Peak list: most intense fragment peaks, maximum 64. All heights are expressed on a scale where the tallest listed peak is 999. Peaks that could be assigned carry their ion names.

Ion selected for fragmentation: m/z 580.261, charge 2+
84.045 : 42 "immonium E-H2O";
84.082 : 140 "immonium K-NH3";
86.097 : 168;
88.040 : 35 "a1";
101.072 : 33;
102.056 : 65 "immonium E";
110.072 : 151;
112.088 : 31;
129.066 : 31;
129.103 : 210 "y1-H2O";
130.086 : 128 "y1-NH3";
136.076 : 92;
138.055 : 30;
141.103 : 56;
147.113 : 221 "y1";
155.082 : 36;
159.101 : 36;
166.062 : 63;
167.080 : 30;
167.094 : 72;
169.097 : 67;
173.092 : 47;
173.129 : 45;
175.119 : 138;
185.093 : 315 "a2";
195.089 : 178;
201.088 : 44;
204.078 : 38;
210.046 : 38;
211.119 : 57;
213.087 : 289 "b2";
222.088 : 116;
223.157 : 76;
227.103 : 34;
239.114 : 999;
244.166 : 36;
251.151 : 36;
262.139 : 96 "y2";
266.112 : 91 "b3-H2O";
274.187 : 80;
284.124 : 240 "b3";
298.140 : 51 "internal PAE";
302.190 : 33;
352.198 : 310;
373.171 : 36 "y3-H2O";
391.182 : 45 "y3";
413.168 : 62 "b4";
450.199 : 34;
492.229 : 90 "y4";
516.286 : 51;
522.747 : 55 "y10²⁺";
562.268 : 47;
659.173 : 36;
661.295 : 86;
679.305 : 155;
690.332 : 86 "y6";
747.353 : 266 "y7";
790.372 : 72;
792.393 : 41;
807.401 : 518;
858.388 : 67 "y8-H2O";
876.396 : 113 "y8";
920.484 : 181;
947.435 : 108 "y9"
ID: DPAEGPTTEDK [99%]
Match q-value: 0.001; Observed mass: 1158.507 Da; Peptide ends: one end was not made by the enzyme; Order taken from the database: P6-T7

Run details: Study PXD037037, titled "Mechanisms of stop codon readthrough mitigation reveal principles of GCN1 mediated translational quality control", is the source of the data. The study's record names Caenorhabditis elegans and Homo sapiens. Proteolysis: trypsin. Instrument: Q Exactive HF; fragmentation: HCD.